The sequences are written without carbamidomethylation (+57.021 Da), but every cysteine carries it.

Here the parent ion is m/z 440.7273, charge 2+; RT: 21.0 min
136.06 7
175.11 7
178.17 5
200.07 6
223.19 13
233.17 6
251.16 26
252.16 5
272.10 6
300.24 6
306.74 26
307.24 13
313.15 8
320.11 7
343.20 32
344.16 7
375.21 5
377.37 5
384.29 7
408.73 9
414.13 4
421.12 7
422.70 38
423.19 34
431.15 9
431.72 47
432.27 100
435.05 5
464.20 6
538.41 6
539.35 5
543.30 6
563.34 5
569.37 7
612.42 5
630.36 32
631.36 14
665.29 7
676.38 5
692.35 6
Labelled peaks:
- 175.11: y1 +R
- 343.20: y3 +PA
- 543.30: y5 +TV
- 630.36: y6 +S
- 251.16: b2 +YS
- 612.42: y6-H2O
- 306.74: y6-H2O 2+
- 233.17: b2-H2O
- 320.11: b3-H2O
- 421.12: b4-H2O
- 223.19: a2
- 431.72: parent-H2O 2+
- 631.36: y6 M+1
Leading candidate: YSSTVPAR [0.95]
Elemental formula: C38H61N11O13; Monoisotopic mass: 879.4450 Da; Error: -5.7 ppm; Bond coverage: 4 of 7; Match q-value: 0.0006; Protein match: non-specific serine/threonine protein kinase (AB1Y20_005262, A0AB34J621); Protein positions: 779-786; Protein's organism: Prymnesium parvum; Residues whose order the peaks leave open: Y1-S2, T4-V5, P6-A7

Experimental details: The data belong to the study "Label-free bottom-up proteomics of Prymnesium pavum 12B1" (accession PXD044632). Sample from Prymnesium parvum. The sample: strain: 12B1; material: lyophilized cell pellet; extract: tryptic peptides (urea/SDS lysate). Protein digestion was performed with trypsin. Tandem mass spectra were obtained on Orbitrap Fusion by means of CID fragmentation. The fragment scans are low resolution (about ±0.5 m/z).